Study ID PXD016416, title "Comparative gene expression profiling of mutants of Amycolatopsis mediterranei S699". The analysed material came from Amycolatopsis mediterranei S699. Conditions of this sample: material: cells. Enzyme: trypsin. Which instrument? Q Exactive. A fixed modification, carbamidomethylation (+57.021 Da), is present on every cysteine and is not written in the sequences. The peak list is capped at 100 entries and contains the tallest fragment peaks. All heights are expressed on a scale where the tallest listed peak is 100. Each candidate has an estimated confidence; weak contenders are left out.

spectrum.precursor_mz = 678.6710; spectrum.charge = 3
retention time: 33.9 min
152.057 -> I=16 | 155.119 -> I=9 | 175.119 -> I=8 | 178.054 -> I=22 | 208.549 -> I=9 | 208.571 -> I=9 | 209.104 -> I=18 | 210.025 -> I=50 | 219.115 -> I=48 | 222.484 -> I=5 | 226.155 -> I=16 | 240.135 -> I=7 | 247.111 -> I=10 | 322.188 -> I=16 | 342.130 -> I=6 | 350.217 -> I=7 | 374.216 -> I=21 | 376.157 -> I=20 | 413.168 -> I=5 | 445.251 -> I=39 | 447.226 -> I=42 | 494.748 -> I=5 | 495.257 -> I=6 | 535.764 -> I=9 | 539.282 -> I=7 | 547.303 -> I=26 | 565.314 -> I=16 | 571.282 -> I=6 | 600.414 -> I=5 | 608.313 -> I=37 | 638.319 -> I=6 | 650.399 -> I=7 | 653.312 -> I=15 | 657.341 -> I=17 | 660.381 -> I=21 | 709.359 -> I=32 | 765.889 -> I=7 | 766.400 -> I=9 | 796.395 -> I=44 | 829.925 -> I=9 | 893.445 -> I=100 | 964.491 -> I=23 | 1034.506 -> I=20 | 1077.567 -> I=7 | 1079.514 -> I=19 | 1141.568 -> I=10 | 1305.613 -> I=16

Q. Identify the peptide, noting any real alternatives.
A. M(+15.99)VEKPKPEDAPSTYAAAGR
Certainty: confident
Also possible: none

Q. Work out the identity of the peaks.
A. y1 (175.119), a2 (219.115), internal KP (226.155), b2 (247.111), internal PED (342.130), y4 (374.216), b3 (376.157), internal PEDA (413.168), y5 (445.251), y9++ (447.226), b9++ (535.764), b10++ (571.282), y6 (608.313), internal PKPEDA (638.319), y13++ (653.312), p-CH4SO+++ (657.341), y7 (709.359), y15++ (765.889), y8 (796.395), y16++ (829.925), y9 (893.445), y10 (964.491), y11 (1079.514), b10 (1141.568), y13 (1305.613)